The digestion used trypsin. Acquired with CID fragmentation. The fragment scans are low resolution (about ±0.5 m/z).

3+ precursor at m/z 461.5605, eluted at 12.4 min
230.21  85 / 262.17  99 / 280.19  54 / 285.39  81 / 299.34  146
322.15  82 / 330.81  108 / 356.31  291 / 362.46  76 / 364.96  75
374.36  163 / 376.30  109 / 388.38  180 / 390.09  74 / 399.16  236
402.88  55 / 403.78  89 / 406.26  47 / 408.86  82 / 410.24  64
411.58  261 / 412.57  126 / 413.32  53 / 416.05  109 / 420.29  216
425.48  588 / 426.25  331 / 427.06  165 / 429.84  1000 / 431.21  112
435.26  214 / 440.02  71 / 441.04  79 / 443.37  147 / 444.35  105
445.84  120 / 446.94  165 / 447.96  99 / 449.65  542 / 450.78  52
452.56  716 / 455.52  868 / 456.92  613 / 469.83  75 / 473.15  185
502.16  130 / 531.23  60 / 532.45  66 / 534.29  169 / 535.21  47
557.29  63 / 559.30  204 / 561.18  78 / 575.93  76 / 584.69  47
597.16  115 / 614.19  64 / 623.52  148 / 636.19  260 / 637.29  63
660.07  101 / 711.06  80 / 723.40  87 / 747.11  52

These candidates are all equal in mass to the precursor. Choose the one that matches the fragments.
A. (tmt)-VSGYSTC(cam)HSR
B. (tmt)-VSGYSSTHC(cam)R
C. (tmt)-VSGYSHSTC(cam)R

Choose A, (tmt)-VSGYSTC(cam)HSR. Count the b and y ions that match: 14 for A, 9 for B and 11 for C.

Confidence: near certain, 98%
Ion assignments: 262.17 -> y2; 399.16 -> y3; 559.30 -> y4; 660.07 -> y5; 330.81 -> y5(2+); 747.11 -> y6; 374.36 -> y6(2+); 416.05 -> b2; 473.15 -> b3; 636.19 -> b4; 723.40 -> b5; 561.18 -> b8(2+); 637.29 -> b4+i